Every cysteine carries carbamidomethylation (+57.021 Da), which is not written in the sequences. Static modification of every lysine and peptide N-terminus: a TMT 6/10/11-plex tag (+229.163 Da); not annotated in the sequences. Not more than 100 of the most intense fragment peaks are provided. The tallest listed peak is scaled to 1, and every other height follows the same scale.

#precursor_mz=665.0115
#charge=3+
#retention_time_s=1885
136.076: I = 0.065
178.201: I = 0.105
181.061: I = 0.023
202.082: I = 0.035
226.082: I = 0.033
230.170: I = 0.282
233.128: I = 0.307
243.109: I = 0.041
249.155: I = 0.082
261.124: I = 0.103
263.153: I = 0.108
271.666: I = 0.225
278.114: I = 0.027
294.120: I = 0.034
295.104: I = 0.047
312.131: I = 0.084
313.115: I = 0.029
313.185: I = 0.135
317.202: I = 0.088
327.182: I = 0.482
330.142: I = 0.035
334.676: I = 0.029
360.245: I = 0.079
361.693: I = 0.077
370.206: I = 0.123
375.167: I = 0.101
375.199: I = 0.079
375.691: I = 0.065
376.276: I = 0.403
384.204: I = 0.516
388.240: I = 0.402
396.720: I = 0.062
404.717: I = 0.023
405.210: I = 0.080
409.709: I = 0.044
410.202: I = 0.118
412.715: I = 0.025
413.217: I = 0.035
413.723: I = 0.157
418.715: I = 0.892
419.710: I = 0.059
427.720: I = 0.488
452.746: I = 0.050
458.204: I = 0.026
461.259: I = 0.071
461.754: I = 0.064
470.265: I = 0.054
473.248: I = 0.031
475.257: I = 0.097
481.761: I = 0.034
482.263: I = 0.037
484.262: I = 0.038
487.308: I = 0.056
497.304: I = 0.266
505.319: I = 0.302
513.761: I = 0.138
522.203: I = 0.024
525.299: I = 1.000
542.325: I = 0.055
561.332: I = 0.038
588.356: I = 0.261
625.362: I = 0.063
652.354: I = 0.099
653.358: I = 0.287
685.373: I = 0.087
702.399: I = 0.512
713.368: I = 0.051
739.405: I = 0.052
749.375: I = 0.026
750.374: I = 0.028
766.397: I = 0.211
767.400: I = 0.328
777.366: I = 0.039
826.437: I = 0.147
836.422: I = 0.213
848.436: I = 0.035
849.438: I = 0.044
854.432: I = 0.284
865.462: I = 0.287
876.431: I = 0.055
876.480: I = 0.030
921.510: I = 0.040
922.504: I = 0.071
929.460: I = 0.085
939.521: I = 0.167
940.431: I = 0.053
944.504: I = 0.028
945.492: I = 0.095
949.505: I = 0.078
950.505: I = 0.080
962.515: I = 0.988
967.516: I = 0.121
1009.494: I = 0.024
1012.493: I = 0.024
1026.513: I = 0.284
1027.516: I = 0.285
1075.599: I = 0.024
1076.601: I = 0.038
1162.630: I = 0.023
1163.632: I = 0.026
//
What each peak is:
525.30,b3
962.52,y6-CH4SO
418.72,b6-H2O++
384.20,b5++
702.40,y4-CH4SO
427.72,b6++
327.18,b4++
376.28,y1
388.24,b2
767.40,b5
233.13,internal PY-CO
505.32,y2
865.46,y5-CH4SO
653.36,b4
1027.52,y6 M+1
854.43,b6
1026.51,y6
230.17,cleaved tag
497.30,a3
588.36,y3-CH4SO
836.42,b6-H2O
766.40,y4
939.52,a7
826.44,a6
513.76,y6++
967.52,b7
263.15,b3++
261.12,internal PY
375.17,internal PYN
652.35,y3
475.26,b7-H2O++
317.20,b1
929.46,y5
312.13,internal QNS-H2O
950.51,b7-H2O M+1
360.25,a2
375.20,b5-H2O++
949.51,b7-H2O
136.08,imm. Y
375.69,b5-NH3++
625.36,a4
487.31,y2-H2O
739.41,a5
243.11,internal QN
484.26,b7++
482.26,y6-CH4SO++ M+1
202.08,internal NS
330.14,internal QNS
481.76,y6-CH4SO++
750.37,b5-NH3
278.11,internal YN
1163.63,y8-CH4SO M+1
1075.60,y7-CH4SO
522.20,internal PYNM[Oxidation]
1009.49,y6-NH3
1162.63,y8-CH4SO
ID: SAHQNSLPYNM[Oxidation]EK [very strong]
Modifications: oxidation on M11 | Intensity explained: 81% | Source protein: Transport and Golgi organization protein 1 homolog (Mia3, Q8BI84) | Taxon: Mus musculus | Observed mass: 1992.013 Da | Order not shown by the fragments: none

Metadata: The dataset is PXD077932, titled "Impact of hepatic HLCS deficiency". Material from Mus musculus was analysed. Sample conditions: run type: fraction series; material: liver; genotype: Hlcs floxed; time: 24 h fasted; tmt mix: eGFP-injected control and iCre-injected Hlcs liver knockout; fraction: 14. The protease used was trypsin. For these measurements the instrument was Orbitrap Fusion Lumos and fragmentation was done by HCD.